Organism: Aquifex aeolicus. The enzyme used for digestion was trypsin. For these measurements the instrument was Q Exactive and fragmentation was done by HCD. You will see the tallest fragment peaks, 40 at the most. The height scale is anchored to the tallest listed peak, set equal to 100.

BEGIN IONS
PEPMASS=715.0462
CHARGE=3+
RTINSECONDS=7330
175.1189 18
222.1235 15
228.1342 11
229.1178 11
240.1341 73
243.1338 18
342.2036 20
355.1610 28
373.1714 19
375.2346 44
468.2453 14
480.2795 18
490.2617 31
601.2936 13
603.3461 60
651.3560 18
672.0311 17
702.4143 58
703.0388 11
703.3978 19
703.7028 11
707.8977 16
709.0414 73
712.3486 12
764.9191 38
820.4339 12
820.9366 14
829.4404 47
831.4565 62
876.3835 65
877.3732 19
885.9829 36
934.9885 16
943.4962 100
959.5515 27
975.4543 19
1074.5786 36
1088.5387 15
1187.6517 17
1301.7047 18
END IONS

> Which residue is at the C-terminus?
Arginine, written R.

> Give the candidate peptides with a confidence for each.
EKDLENLNLDKEVLDSIR (confidence 0.99)

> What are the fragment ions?
175.1189 = y1; 228.1342 = int NL; 229.1178 = int DL; 240.1341 = b2-H2O; 243.1338 = int LE; 342.2036 = int EVL; 355.1610 = b3-H2O; 373.1714 = b3; 375.2346 = y3; 468.2453 = b4-H2O; 480.2795 = y8^2+; 490.2617 = y4; 603.3461 = y5; 651.3560 = y11^2+; 672.0311 = y17^3+; 702.4143 = y6; 707.8977 = y12^2+; 709.0414 = precursor-H2O^3+; 764.9191 = y13^2+; 820.4339 = y14-H2O^2+; 820.9366 = y14-H2O^2+ isotope; 829.4404 = y14^2+; 831.4565 = y7; 885.9829 = y15^2+; 934.9885 = y16-NH3^2+; 943.4962 = y16^2+; 959.5515 = y8; 1074.5786 = y9; 1187.6517 = y10; 1301.7047 = y11